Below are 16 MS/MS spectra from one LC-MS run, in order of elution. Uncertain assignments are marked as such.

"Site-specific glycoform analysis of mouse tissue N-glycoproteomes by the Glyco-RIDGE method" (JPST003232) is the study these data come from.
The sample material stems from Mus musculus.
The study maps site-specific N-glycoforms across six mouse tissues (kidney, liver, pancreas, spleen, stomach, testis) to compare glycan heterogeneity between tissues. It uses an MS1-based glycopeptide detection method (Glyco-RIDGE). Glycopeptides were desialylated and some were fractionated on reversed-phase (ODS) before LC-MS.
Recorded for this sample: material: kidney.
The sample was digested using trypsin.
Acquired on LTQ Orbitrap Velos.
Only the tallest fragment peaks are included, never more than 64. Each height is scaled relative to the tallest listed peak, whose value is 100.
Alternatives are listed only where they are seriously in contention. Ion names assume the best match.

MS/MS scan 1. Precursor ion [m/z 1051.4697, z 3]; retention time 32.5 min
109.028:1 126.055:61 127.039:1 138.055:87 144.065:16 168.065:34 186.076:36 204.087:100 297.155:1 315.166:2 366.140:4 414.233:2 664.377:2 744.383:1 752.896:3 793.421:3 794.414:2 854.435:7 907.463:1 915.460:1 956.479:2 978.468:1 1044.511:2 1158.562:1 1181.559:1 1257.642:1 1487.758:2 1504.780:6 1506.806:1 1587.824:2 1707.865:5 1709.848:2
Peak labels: {"HexNAc fragment": 138.055, "HexNAc fragment": 144.065, "HexNAc-2H2O": 168.065, "HexNAc-H2O": 186.076, "HexNAc": 204.087, "b(3)-H2O": 297.155, "b(3)": 315.166, "HexHexNAc": 366.140, "b(4)": 414.233, "b(6)": 664.377, "Y0²⁺": 752.896, "b(7)": 793.421, "Y1²⁺": 854.435, "b(9)": 907.463, "y(9)": 978.468, "b(10)": 1044.511, "b(11)": 1158.562, "b(12)": 1257.642, "Y0": 1504.780, "Y1": 1707.865}
Suggested sequence: VSQVLHEGGHNVTK with an N-glycan of about 1648 Da, composition not settled
Estimated confidence: 90%

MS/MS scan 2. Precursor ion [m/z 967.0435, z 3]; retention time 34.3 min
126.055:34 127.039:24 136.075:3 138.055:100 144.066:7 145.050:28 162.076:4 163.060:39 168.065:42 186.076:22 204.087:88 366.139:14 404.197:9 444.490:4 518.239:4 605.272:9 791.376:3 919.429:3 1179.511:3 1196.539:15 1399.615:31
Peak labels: {"imm. Y": 136.075, "HexNAc fragment": 138.055, "HexNAc fragment": 144.066, "HexNAc-2H2O": 168.065, "HexNAc-H2O": 186.076, "HexNAc": 204.087, "HexHexNAc": 366.139, "y(3)": 404.197, "y(4)": 518.239, "y(5)": 605.272, "y(7)": 791.376, "y(8)": 919.429, "Y0": 1196.539, "Y1": 1399.615}
Suggested sequence: YN(HexNAc2Hex8)QSVSNPC(cam)K
Estimated confidence: 90%
PTMs: an N-glycan of composition HexNAc2Hex8 on N2 and carbamidomethylation on C9
Bonds covered: 5 of 9
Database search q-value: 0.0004

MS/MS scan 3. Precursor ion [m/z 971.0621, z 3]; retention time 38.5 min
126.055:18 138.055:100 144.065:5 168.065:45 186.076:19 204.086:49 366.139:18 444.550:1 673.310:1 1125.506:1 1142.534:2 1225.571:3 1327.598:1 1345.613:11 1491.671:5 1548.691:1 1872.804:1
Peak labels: nothing assigned
Suggested sequence: unassigned

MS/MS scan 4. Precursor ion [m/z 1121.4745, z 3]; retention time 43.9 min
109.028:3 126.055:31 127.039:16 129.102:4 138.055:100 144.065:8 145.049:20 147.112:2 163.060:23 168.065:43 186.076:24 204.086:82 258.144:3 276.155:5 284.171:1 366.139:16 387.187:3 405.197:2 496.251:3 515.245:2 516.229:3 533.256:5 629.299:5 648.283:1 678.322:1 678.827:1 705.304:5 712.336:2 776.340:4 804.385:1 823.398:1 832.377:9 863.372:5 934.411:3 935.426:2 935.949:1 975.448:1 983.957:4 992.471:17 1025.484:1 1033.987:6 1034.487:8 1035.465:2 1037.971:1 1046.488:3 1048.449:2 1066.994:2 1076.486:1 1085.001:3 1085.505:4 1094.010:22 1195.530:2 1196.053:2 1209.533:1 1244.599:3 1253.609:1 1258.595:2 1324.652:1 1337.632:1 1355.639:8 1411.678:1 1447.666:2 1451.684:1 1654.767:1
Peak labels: {"y(1)-H2O": 129.102, "HexNAc fragment": 138.055, "HexNAc fragment": 144.065, "y(1)": 147.112, "HexNAc-2H2O": 168.065, "HexNAc-H2O": 186.076, "HexNAc": 204.086, "y(2)-H2O": 258.144, "y(2)": 276.155, "HexHexNAc": 366.139, "y(3)-H2O": 387.187, "y(3)": 405.197, "y(4)-H2O": 515.245, "y(4)-NH3": 516.229, "y(4)": 533.256, "b(6)": 629.299, "y(5)": 648.283, "y(13)²⁺": 678.322, "y(13)²⁺ M+1": 678.827, "y(6)": 705.304, "y(7)": 776.340, "b(8)": 823.398, "y(8)": 863.372, "y(9)": 934.411, "Y0²⁺": 992.471, "y(10)": 1048.449, "Y1²⁺": 1094.010, "y(12)": 1258.595, "y(13)-H2O": 1337.632, "y(13)": 1355.639, "b(15)": 1451.684}
Suggested sequence: NGTRAEPPLNASAGDQEEK with an N-glycan of composition HexNAc2Hex6 (+1378.476 Da) (unlocalised)
Estimated confidence: 90%

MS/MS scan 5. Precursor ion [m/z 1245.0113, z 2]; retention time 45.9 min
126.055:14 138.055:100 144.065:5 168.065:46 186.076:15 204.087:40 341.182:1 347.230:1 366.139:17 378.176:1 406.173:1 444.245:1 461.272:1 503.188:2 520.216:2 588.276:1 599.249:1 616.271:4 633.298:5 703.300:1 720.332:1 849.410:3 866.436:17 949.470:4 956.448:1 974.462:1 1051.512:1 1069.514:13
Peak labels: {"HexNAc fragment": 138.055, "HexNAc fragment": 144.065, "HexNAc-2H2O": 168.065, "HexNAc-H2O": 186.076, "HexNAc": 204.087, "y(3)": 347.230, "HexHexNAc": 366.139, "a(4)": 378.176, "b(4)": 406.173, "y(4)-NH3": 444.245, "y(4)": 461.272, "b(5)-NH3": 503.188, "b(5)": 520.216, "b(6)-NH3": 616.271, "b(6)": 633.298, "b(7)-NH3": 703.300, "b(7)": 720.332, "Y0": 866.436, "Y1": 1069.514}
Suggested sequence: GSNFN(HexNAc4Hex5)ISK
Estimated confidence: 90%
PTMs: an N-glycan of composition HexNAc4Hex5 on N5
Bonds covered: 4 of 7
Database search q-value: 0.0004

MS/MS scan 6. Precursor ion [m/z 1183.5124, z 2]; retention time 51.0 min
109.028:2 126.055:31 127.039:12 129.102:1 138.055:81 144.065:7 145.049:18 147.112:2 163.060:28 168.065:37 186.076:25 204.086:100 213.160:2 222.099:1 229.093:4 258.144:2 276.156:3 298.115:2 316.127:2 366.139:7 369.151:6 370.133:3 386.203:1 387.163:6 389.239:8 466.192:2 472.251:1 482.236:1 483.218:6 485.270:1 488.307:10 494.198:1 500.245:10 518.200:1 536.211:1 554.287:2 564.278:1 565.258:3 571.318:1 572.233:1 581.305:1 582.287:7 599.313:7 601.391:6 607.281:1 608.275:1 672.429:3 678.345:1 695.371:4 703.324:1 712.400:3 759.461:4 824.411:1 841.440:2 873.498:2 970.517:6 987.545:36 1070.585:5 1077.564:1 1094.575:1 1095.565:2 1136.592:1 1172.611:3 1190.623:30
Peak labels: {"y(1)-H2O": 129.102, "HexNAc fragment": 138.055, "HexNAc fragment": 144.065, "y(1)": 147.112, "HexNAc-2H2O": 168.065, "HexNAc-H2O": 186.076, "HexNAc": 204.086, "int. LV": 213.160, "b(2)": 229.093, "y(2)-H2O": 258.144, "y(2)": 276.156, "b(3)-H2O": 298.115, "b(3)": 316.127, "HexHexNAc": 366.139, "b(4)-H2O": 369.151, "b(4)-NH3": 370.133, "int. NSAL": 386.203, "b(4)": 387.163, "y(3)": 389.239, "a(5)": 472.251, "b(5)-H2O": 482.236, "b(5)-NH3": 483.218, "y(4)": 488.307, "b(5)": 500.245, "a(6)": 571.318, "b(6)-H2O": 581.305, "b(6)-NH3": 582.287, "b(6)": 599.313, "y(5)": 601.391, "y(6)": 672.429, "b(7)-NH3": 695.371, "b(7)": 712.400, "y(7)": 759.461, "b(8)-NH3": 824.411, "b(8)": 841.440, "y(8)": 873.498, "Y0": 987.545, "Y1": 1190.623}
Suggested sequence: N(HexNAc2Hex6)NSALVLEK
Estimated confidence: 90%
PTMs: an N-glycan of composition HexNAc2Hex6 on N1
Bonds covered: 8 of 8
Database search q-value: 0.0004

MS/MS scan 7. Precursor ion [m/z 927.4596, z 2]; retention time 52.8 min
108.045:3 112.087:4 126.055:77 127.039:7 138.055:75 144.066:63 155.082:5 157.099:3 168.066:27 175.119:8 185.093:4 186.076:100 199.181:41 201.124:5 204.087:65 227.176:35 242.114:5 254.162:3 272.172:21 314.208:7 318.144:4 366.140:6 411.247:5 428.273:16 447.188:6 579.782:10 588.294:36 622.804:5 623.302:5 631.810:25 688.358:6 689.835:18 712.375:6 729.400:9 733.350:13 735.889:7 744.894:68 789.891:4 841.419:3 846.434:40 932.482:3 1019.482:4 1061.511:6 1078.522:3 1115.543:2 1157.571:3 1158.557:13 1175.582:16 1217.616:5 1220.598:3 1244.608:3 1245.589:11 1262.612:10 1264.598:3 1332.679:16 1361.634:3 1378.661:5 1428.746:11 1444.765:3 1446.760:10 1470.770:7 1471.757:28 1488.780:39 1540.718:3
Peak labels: {"imm. R-NH3": 112.087, "HexNAc fragment": 138.055, "HexNAc fragment": 144.066, "int. PG": 155.082, "int. SP-CO": 157.099, "HexNAc-2H2O": 168.066, "y(1)": 175.119, "int. SP": 185.093, "HexNAc-H2O": 186.076, "a(2)": 199.181, "int. LS": 201.124, "HexNAc": 204.087, "b(2)": 227.176, "int. SPG": 242.114, "y(2)-H2O": 254.162, "y(2)": 272.172, "b(3)": 314.208, "int. PGY": 318.144, "HexHexNAc": 366.140, "y(3)-NH3": 411.247, "y(3)": 428.273, "int. PGYE": 447.188, "y(10)-NH3²⁺": 579.782, "y(10)²⁺": 588.294, "y(11)-H2O²⁺": 622.804, "y(11)-NH3²⁺": 623.302, "y(11)²⁺": 631.810, "y(12)²⁺": 688.358, "y(6)-NH3": 712.375, "y(6)": 729.400, "Y0²⁺": 744.894, "y(7)-NH3": 841.419, "Y1²⁺": 846.434, "b(9)": 932.482, "b(10)": 1061.511, "y(9)": 1078.522, "y(10)-H2O": 1157.571, "y(10)-NH3": 1158.557, "y(10)": 1175.582, "b(11)": 1217.616, "y(11)-H2O": 1244.608, "y(11)-NH3": 1245.589, "y(11)": 1262.612, "Y0": 1488.780}
Suggested sequence: ILSPGYEATERPR with O-linked sugar of composition HexNAc1Hex1 (+365.132 Da) (unlocalised)
Estimated confidence: 90%

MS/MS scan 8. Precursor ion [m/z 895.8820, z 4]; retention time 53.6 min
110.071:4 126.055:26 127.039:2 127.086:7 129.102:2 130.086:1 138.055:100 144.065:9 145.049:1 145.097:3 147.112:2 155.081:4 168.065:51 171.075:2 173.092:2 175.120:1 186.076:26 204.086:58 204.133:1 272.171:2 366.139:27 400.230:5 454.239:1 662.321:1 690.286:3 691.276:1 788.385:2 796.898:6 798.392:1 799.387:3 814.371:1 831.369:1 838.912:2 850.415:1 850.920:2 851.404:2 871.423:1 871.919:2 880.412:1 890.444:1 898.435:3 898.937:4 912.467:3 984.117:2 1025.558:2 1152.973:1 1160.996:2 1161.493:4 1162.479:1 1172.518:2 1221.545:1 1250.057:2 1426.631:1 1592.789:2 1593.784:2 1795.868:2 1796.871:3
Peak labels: {"imm. H": 110.071, "HexNAc fragment": 138.055, "HexNAc fragment": 144.065, "HexNAc-2H2O": 168.065, "y(1)": 175.120, "HexNAc-H2O": 186.076, "HexNAc": 204.086, "y(2)": 272.171, "HexHexNAc": 366.139, "y(3)": 400.230, "y(5)": 662.321, "Y0²⁺": 796.898, "y(6)": 799.387, "Y1²⁺": 898.435, "Y1²⁺ M+1": 898.937, "y(7)": 912.467, "y(8)": 1025.558, "Y0": 1592.789, "Y0 M+1": 1593.784, "Y1": 1795.868, "Y1 M+1": 1796.871}
Suggested sequence: N(HexNAc5Hex6)STQHIIHFDQPR
Estimated confidence: 90%
PTMs: an N-glycan of composition HexNAc5Hex6 on N1
Bonds covered: 7 of 12
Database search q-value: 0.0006

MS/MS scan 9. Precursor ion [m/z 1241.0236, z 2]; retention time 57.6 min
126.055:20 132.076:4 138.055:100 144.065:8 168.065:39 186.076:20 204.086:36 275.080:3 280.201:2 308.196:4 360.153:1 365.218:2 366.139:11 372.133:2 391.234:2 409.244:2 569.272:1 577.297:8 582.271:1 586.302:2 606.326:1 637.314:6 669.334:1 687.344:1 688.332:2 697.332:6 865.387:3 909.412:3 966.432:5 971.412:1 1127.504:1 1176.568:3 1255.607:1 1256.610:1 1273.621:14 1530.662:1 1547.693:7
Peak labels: {"HexNAc fragment": 138.055, "HexNAc fragment": 144.065, "HexNAc-2H2O": 168.065, "HexNAc-H2O": 186.076, "HexNAc": 204.086, "b(2)": 275.080, "int. PPI": 308.196, "int. PDF": 360.153, "y(3)": 365.218, "HexHexNAc": 366.139, "b(3)": 372.133, "int. PPIT": 409.244, "int. PPITC(cam)": 569.272, "y(5)": 577.297, "b(5)": 582.271, "y(11)²⁺": 637.314, "y(6)-H2O": 687.344, "y(6)-NH3": 688.332, "int. PPITC(cam)Q": 697.332, "y(7)": 865.387, "y(8)": 966.432, "b(8)": 971.412, "y(10)": 1176.568, "y(11)-H2O": 1255.607, "y(11)-H2O M+1": 1256.610, "y(11)": 1273.621, "Y0": 1547.693}
Suggested sequence: NC(cam)PPIT(O-HexNAc3Hex2)C(cam)QPDFAK
Estimated confidence: 90%
PTMs: carbamidomethylation on C2, O-linked sugar of composition HexNAc3Hex2 on T6 and carbamidomethylation on C7
Bonds covered: 6 of 12

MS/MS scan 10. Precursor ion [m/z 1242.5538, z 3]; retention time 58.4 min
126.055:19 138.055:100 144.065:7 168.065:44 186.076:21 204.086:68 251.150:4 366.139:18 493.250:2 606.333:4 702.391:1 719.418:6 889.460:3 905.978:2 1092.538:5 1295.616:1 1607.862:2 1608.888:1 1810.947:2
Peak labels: {"HexNAc fragment": 138.055, "HexNAc fragment": 144.065, "HexNAc-2H2O": 168.065, "HexNAc-H2O": 186.076, "HexNAc": 204.086, "b(2)": 251.150, "HexHexNAc": 366.139, "b(4)": 493.250, "b(5)": 606.333, "b(6)-NH3": 702.391, "b(6)": 719.418, "y(8)": 889.460, "Y1²⁺": 905.978, "Y0": 1607.862, "Y1": 1810.947}
Suggested sequence: LHNQLLPNTTTVEK plus an N-glycan near 2118 Da; its composition is open
Estimated confidence: 90%

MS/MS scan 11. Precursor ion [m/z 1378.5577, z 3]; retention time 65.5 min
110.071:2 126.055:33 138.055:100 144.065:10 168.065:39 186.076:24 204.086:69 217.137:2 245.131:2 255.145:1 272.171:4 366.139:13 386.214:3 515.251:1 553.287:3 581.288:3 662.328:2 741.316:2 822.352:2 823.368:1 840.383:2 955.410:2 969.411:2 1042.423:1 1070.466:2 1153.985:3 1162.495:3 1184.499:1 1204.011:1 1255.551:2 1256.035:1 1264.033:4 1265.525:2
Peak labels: {"imm. H": 110.071, "HexNAc fragment": 138.055, "HexNAc fragment": 144.065, "HexNAc-2H2O": 168.065, "HexNAc-H2O": 186.076, "HexNAc": 204.086, "a(2)": 217.137, "b(2)": 245.131, "y(2)-NH3": 255.145, "y(2)": 272.171, "HexHexNAc": 366.139, "y(3)": 386.214, "y(4)": 515.251, "a(5)": 553.287, "b(5)": 581.288, "y(5)": 662.328, "b(6)": 741.316, "y(6)": 822.352, "b(7)": 840.383, "b(8)": 955.410, "y(8)": 1070.466, "Y0²⁺": 1162.495, "Y1²⁺": 1264.033}
Suggested sequence: MLAQHC(cam)VDANNTFC(cam)FENPR plus an N-glycan near 1810 Da; its composition is open
Estimated confidence: 90%

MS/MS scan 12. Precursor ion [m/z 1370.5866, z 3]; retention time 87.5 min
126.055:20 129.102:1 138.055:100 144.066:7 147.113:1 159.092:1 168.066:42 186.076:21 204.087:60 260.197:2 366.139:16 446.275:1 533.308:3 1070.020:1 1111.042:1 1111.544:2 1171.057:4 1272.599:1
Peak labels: {"y(1)-H2O": 129.102, "HexNAc fragment": 138.055, "HexNAc fragment": 144.066, "y(1)": 147.113, "imm. W": 159.092, "HexNAc-2H2O": 168.066, "HexNAc-H2O": 186.076, "HexNAc": 204.087, "y(2)": 260.197, "HexHexNAc": 366.139, "y(3)": 446.275, "y(4)": 533.308, "Y1²⁺": 1171.057, "Y2²⁺": 1272.599}
Suggested sequence: MGDREALGNASQLFDSWLK plus an N-glycan near 1972 Da; its composition is open
Estimated confidence: 90%

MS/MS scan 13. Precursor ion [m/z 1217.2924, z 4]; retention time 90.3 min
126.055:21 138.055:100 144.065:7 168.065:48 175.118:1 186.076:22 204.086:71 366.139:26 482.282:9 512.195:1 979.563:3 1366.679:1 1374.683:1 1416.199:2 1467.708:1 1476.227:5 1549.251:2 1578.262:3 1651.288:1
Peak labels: nothing assigned
Suggested sequence: no confident match

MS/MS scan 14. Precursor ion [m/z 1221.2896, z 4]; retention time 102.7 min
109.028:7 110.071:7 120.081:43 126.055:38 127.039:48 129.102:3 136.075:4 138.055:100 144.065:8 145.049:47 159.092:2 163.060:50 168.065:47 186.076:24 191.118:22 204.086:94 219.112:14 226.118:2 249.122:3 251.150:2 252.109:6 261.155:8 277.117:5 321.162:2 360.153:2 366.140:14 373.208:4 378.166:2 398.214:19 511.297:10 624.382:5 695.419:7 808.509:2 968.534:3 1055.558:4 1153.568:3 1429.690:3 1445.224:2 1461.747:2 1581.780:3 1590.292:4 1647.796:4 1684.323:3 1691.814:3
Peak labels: {"imm. H": 110.071, "imm. F": 120.081, "y(1)-H2O": 129.102, "imm. Y": 136.075, "HexNAc fragment": 138.055, "HexNAc fragment": 144.065, "HexNAc-2H2O": 168.065, "HexNAc-H2O": 186.076, "a(2)": 191.118, "HexNAc": 204.086, "b(2)": 219.112, "int. FE-CO": 249.122, "int. LH": 251.150, "int. HN": 252.109, "y(2)": 261.155, "int. FE": 277.117, "int. FET-H2O": 360.153, "HexHexNAc": 366.140, "int. TASI": 373.208, "int. FET": 378.166, "y(3)": 398.214, "y(4)": 511.297, "y(5)": 624.382, "y(6)": 695.419, "y(7)": 808.509, "y(8)": 968.534, "y(9)": 1055.558, "Y0²⁺": 1590.292, "Y1²⁺": 1691.814}
Suggested sequence: AFFETTASIRNFFDLYSN(HexNAc2Hex8)SC(cam)IALLHNK
Estimated confidence: 90%
PTMs: an N-glycan of composition HexNAc2Hex8 on N18 and carbamidomethylation on C20
Bonds covered: 9 of 26
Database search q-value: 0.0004

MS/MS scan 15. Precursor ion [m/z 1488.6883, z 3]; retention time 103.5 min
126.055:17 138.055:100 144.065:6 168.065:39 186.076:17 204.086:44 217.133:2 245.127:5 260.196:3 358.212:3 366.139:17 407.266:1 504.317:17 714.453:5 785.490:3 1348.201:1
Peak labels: nothing assigned
Suggested sequence: no reliable match

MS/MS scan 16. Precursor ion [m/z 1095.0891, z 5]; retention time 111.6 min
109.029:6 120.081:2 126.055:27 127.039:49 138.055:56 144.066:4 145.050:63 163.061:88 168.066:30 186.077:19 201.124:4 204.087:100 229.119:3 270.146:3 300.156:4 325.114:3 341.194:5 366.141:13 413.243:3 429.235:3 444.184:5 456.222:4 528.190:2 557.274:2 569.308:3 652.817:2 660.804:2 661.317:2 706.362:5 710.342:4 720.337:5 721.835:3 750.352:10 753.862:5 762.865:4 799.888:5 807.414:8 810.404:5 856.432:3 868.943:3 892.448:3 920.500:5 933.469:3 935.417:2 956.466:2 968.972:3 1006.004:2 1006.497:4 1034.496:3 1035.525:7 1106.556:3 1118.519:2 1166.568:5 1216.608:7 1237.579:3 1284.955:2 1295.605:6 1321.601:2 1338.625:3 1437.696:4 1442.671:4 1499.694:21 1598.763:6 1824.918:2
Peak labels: nothing assigned
Suggested sequence: no confident match